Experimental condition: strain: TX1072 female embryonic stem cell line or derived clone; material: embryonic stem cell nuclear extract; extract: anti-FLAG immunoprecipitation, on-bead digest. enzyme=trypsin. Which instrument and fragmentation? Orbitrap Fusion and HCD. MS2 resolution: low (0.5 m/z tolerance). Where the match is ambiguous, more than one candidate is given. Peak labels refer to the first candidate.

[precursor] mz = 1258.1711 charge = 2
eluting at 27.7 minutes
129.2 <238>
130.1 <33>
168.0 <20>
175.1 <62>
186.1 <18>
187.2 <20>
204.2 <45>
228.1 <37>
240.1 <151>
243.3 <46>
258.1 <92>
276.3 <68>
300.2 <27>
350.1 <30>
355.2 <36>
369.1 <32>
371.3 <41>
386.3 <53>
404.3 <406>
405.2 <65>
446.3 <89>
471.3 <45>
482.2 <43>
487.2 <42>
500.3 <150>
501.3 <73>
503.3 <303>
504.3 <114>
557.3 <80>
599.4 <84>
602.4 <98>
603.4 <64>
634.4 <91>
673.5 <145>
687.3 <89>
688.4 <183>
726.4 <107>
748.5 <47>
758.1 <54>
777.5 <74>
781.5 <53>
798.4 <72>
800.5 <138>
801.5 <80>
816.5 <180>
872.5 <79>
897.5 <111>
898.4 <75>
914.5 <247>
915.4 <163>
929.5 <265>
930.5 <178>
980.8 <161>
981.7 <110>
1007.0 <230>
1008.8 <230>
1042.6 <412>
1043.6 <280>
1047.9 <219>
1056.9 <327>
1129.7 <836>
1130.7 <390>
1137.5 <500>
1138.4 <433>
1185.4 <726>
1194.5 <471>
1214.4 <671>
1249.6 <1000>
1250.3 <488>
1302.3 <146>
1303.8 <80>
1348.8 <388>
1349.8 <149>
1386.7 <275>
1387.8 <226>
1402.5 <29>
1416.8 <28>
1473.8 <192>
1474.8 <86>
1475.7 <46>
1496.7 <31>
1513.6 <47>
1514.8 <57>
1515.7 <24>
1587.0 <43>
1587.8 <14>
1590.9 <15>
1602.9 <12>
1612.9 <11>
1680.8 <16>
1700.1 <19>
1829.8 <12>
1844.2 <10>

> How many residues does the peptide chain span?
22 residues in total.

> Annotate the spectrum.
129.2: y1-H2O
243.3: b2
258.1: y2-H2O
276.3: y2
371.3: b3
386.3: y3-H2O
404.3: y3
405.2: y3 M+1
482.2: b4-H2O
500.3: b4
503.3: y4
504.3: y4 M+1
557.3: b5
602.4: y5
673.5: y6
688.4: b6
798.4: b7-H2O
816.5: b7
914.5: y16 2+
929.5: b8
930.5: b8 M+1
1007.0: b18 2+
1008.8: y18 2+
1042.6: b9
1043.6: b9 M+1
1056.9: b19 2+
1129.7: y10 or b10
1137.5: y20 2+
1185.4: b21 2+
1249.6: precursor-H2O 2+
1386.7: b12 or y12
1473.8: y13
1474.8: y13 M+1
1587.0: y14
1612.9: b14
1700.1: y15

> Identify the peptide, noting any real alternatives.
IEKEGMQLISEKPETEAVVKEK
Confidence: near certain, 99%
Runners-up: none